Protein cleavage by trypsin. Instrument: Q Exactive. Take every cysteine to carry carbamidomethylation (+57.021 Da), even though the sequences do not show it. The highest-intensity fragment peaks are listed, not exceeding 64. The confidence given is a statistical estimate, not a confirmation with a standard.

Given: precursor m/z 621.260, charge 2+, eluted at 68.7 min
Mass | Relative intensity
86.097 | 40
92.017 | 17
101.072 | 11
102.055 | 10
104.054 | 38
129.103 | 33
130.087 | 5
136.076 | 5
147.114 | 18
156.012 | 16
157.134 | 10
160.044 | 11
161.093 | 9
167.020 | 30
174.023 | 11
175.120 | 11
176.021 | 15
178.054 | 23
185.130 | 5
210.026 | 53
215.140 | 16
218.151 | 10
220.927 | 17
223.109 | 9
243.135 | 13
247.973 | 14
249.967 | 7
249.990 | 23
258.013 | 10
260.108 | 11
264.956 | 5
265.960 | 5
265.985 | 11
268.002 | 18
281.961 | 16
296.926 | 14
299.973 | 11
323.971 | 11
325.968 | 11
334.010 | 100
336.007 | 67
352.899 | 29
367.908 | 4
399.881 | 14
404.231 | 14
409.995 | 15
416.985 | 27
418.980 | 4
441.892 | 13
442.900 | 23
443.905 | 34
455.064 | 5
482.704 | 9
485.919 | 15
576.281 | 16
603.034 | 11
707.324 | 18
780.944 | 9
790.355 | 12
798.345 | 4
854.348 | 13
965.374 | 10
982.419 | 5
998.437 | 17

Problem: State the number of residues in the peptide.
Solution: 11 residues long.

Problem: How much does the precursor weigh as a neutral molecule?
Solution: Evaluating 2 × (m/z − 1.00728) gives 1240.505 Da.

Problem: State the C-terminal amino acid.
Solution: It is lysine (K).

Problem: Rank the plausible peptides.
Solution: AGMQM[+15.9949]MGDWAK (0.98)

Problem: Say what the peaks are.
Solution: 101.072 (a2); 104.054 (immonium M); 129.103 (y1-H2O); 130.087 (y1-NH3); 147.114 (y1); 218.151 (y2); 260.108 (b3); 404.231 (y3); 482.704 (y8-H2O^2); 576.281 (y5); 707.324 (y6); 790.355 (y7-CH4SO); 982.419 (y8)

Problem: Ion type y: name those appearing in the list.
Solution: y1, y2, y3, y5, y6 and y8.